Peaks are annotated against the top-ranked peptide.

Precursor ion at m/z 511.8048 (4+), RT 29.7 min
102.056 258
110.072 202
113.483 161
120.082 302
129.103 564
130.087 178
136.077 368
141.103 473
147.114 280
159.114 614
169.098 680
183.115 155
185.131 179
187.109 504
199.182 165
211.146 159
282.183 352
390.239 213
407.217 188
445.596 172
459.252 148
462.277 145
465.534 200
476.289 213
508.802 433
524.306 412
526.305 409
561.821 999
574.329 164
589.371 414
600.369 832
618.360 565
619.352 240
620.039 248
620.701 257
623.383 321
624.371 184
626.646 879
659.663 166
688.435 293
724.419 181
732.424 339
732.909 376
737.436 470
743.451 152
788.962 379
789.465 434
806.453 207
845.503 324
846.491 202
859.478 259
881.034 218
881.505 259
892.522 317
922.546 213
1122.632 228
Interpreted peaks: {"147.114": "y1", "390.239": "y4", "600.369": "y6", "737.436": "y7", "526.305": "y10++", "561.821": "y11++", "618.360": "y12++", "445.596": "y13+++", "732.424": "y14++", "788.962": "y15++", "845.503": "y16++", "881.034": "y17++", "620.039": "y18+++", "187.109": "b2", "922.546": "b9", "1122.632": "b11", "129.103": "y1-H2O", "130.087": "y1-NH3", "169.098": "b2-H2O", "159.114": "a2", "185.131": "int. AI", "211.146": "int. PL", "282.183": "int. PAI", "623.383": "int. PAILEV", "102.056": "imm E", "110.072": "imm H", "789.465": "y15++ iso1"}
Interpretation: VSPAILEVLAEGKHPLGSVK
Assignment confidence: confident
Calculated mass: 2043.1728 Da | Cleavages seen: 14 of 19 | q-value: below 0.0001 | Protein match: Alpha/beta hydrolase fold-1 (DEACI_1316, A0A8S0VWB0)

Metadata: The sample under study is from Acididesulfobacillus acetoxydans. Experimental condition: strain: DSM 29876; material: cells; medium: anoxic basal medium with glycerol and yeast extract; time: mid-exponential phase; treatment: nitrate as electron acceptor (20 mM nitrate). The peptides come from proteins digested with trypsin. Acquired on Orbitrap Exploris 480 with HCD.